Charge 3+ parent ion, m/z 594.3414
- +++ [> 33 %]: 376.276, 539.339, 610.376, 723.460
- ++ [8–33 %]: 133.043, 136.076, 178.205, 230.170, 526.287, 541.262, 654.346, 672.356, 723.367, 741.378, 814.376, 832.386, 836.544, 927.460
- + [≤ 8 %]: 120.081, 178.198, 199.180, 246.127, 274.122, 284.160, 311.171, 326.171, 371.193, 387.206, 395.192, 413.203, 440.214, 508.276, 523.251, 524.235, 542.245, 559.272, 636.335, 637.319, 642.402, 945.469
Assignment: QSLETIC[Carbamidomethyl]LLLAYK[TMT6plex]
Estimated confidence: 0.99
Modifications: carbamidomethylation on C7 and a TMT 6/10/11-plex tag on K13 | Elemental formula: C78[13C]4H138N17[15N]O23S | Calculated mass: 1780.0007 Da | Backbone bonds with an ion: 8 of 12 | Measured neutral mass: 1780.002 Da | Order not shown by the fragments: Q1-T5
Assigned peaks:
Imm-C(cam)	133.043
Imm-Y	136.076
cleaved tag	230.170
IC[Carbamidomethyl]-28 internal	246.127
IC[Carbamidomethyl] internal	274.122
b3-18	311.171
y1	376.276
IC[Carbamidomethyl]L internal	387.206
b4-18	440.214
y2	539.339
b5-18	541.262
b5-17	542.245
b5	559.272
y3	610.376
b6-18	654.346
b6	672.356
y4	723.460
b7-18	814.376
b7	832.386
y5	836.544
b8-18	927.460
b8	945.469

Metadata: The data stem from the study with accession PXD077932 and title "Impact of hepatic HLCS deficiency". The sample material stems from Mus musculus. Recorded for this sample: run type: fraction series; material: liver; genotype: Hlcs floxed; time: 24 h fasted; tmt mix: eGFP-injected control and iCre-injected Hlcs liver knockout; fraction: 9. The protein sample was treated with trypsin for digestion. Data were collected with HCD fragmentation on Orbitrap Fusion Lumos.